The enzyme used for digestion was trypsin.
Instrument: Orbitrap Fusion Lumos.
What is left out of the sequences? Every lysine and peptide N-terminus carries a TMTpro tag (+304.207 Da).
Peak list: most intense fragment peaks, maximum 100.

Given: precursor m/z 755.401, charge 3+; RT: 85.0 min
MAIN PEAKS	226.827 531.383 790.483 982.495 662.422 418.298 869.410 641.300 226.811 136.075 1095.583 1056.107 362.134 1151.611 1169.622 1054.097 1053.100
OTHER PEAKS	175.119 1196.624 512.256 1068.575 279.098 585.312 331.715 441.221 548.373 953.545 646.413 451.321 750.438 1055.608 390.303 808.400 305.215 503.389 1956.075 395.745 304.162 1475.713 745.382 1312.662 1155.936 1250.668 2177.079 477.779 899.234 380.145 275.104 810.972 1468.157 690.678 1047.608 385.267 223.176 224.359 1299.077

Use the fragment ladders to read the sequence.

The precursor has m/z 755.401 and charge 3+, which gives a neutral mass of 2263.181 Da.

We read the y series from the C-terminus, starting from water plus a proton (19.018):
y1 175.119: +156.101 = R
y2 304.162: +129.043 = E
y3 441.221: +137.059 = H
y4 512.256: +71.035 = A
y5 641.300: +129.044 = E
y7 869.410: +228.110 = a gap that may be D + L/I, or E + V, or M + P (this step gives no order)
y8 982.495: +113.085 = L/I
y9 1095.583: +113.088 = L/I
y10 1196.624: +101.041 = T
From: last y ion; to: whole peptide (MH+); difference: 1067.56 = a stretch of undetermined residues

b series, N-terminal residue first, counted from a proton (1.007):
b1 418.298: +417.291 = L/I with the terminal +304.21
b2 531.383: +113.085 = L/I
b3 662.422: +131.039 = M
b4 790.483: +128.061 = Q
b5 953.545: +163.062 = Y
b6 1068.575: +115.030 = D
b7 1169.622: +101.047 = T

These singly charged ions give only part of the sequence: LLMQYDTLL<228.110>EAHER. L = Leu or Ile.

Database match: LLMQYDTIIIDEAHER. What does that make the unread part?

The gap of 228.110 is ID, calculated 228.111.
Calculated mass 2263.184 Da; observed 2263.181 Da.

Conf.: 99%
Fragment assignments:
136.075	immonium Y
175.119	y1
279.098	internal YD
304.162	y2
305.215	intact tag
362.134	internal YDT-H2O
380.145	internal YDT
390.303	a1
418.298	b1
441.221	y3
503.389	a2
512.256	y4
531.383	b2
641.300	y5
662.422	b3
790.483	b4
869.410	y7
953.545	b5
982.495	y8
1068.575	b6
1095.583	y9
1151.611	b7-H2O
1169.622	b7
1196.624	y10